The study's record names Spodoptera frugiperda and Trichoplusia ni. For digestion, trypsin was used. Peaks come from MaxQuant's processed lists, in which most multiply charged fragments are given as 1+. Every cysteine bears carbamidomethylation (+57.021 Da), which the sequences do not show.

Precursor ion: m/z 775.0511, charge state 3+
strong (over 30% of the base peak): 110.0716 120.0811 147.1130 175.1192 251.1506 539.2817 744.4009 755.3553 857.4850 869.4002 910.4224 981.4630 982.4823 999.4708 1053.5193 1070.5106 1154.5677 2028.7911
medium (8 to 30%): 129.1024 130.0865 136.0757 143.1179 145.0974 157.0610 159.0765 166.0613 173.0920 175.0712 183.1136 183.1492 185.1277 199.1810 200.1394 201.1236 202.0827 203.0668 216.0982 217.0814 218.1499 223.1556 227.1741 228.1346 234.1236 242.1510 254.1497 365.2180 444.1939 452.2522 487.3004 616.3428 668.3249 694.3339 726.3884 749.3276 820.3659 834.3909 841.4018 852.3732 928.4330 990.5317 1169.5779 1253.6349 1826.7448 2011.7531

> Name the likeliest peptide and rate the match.
LHPMSQFSAAVTALNSESSFAK, 0.99

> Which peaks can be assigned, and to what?
110.0716  immonium H
120.0811  immonium F
129.1024  y1-H2O
130.0865  y1-NH3
145.0974  int. TA-CO
147.1130  y1
157.0610  int. SS-H2O
159.0765  int. SA
173.0920  int. TA
175.0712  int. SS
183.1136  y3^2
185.1277  int. AL
200.1394  y2-H2O
201.1236  y2-NH3
202.0827  int. NS
216.0982  int. SQ
217.0814  int. SE
218.1499  y2
223.1556  a2
228.1346  int. LN
242.1510  int. AAV
251.1506  b2
365.2180  y3
444.1939  int. PMSQ
452.2522  y4
539.2817  y5
668.3249  y6
694.3339  b6
755.3553  y7
841.4018  b7
852.3732  y8-NH3
869.4002  y8
910.4224  b8-H2O
928.4330  b8
981.4630  b9-H2O
982.4823  y9
999.4708  b9
1053.5193  y10
1070.5106  b10
1154.5677  y11
1169.5779  b11
1253.6349  y12